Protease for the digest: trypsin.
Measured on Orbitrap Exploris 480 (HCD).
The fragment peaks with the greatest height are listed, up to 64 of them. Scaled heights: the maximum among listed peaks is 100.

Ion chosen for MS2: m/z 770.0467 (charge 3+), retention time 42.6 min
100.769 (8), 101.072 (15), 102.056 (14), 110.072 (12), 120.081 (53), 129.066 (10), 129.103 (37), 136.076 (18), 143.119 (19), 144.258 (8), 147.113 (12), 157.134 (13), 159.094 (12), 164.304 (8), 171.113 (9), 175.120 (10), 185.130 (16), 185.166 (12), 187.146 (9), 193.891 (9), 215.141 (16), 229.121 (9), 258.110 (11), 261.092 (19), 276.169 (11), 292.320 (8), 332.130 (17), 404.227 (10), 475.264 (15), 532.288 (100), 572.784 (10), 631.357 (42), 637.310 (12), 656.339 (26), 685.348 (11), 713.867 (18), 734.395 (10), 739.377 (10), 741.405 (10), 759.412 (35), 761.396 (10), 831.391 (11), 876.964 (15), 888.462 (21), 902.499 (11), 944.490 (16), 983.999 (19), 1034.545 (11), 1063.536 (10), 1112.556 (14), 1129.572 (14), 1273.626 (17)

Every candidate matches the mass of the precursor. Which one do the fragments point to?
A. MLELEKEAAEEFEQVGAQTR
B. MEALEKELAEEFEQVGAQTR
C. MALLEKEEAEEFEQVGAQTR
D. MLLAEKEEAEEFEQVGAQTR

Option B.

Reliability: almost certain
Assigned peaks: 101.072 -> imm(Q), 102.056 -> imm(E), 120.081 -> imm(F), 129.066 -> internal GA, 157.134 -> internal AL-28, 175.120 -> y1, 185.130 -> internal AL, 258.110 -> internal EQ, 261.092 -> b2, 276.169 -> y2, 332.130 -> b3, 404.227 -> y3, 475.264 -> y4, 532.288 -> y5, 572.784 -> b10(2+), 631.357 -> y6, 637.310 -> b11(2+), 739.377 -> y13(2+), 741.405 -> y7-18, 759.412 -> y7, 831.391 -> b7, 888.462 -> y8, 944.490 -> b8, 1273.626 -> b11